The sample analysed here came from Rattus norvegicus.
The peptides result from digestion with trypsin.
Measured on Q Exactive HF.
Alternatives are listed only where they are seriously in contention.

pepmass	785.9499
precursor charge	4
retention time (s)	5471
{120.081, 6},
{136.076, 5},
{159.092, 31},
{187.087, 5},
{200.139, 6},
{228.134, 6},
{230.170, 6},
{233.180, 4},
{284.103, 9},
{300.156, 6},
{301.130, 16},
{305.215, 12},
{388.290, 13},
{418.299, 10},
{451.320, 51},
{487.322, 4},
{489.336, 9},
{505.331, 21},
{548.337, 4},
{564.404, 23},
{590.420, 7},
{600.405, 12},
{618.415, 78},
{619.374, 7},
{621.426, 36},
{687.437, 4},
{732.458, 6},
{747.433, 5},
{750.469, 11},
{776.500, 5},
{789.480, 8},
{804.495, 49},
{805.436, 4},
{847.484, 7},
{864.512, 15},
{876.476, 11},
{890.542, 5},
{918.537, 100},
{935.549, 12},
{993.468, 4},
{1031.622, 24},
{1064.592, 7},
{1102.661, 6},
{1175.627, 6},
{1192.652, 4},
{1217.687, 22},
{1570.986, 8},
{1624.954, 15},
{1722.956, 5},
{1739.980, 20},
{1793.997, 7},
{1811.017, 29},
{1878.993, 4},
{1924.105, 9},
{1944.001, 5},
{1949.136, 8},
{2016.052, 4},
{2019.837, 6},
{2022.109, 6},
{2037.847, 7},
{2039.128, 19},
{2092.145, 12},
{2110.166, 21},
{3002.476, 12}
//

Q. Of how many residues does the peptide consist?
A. Residues: 20.

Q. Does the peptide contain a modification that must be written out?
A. Yes - a TMTpro tag on the N-terminus, a TMTpro tag on K12 and a TMTpro tag on K20.

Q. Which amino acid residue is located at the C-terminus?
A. Lysine, written K.

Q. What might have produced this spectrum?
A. (tmtpro)-LSIWNIADIADK(tmtpro)QEANEGLK(tmtpro) [near certain]

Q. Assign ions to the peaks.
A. immonium W at 159.09 | internal NI-CO at 200.14 | internal NI at 228.13 | internal IAD at 300.16 | internal WN at 301.13 | intact tag at 305.22 | b1 at 418.30 | y1 at 451.32 | b2-H2O at 487.32 | b2 at 505.33 | internal DK(tmtpro) at 548.34 | y2 at 564.40 | a3 at 590.42 | b3-H2O at 600.41 | b3 at 618.42 | internal ADK(tmtpro) at 619.37 | y3 at 621.43 | y4-H2O at 732.46 | internal ADK(tmtpro)Q at 747.43 | y4 at 750.47 | a4 at 776.50 | b4 at 804.50 | internal DK(tmtpro)QE at 805.44 | y5-NH3 at 847.48 | y5 at 864.51 | a5 at 890.54 | b5 at 918.54 | y6 at 935.55 | b6 at 1031.62 | y7 at 1064.59 | b7 at 1102.66 | y8-NH3 at 1175.63 | y8 at 1192.65 | b8 at 1217.69 | y9 at 1624.95 | y10-NH3 at 1722.96 | y10 at 1739.98 | y11-NH3 at 1794.00 | y11 at 1811.02 | y12 at 1924.11 | b12 at 1949.14 | y13-NH3 at 2022.11 | y13 at 2039.13 | y14-H2O at 2092.15 | y14 at 2110.17

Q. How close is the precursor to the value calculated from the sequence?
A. The theoretical m/z is 785.9498, which gives an error of +0.2 ppm.

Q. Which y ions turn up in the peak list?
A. y1, y2, y3, y4, y5, y6, y7, y8, y9, y10, y11, y12, y13 and y14.

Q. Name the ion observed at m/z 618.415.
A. The m/z 618.415 peak is b3, meaning the first 3 residues (LSI), charge 1+.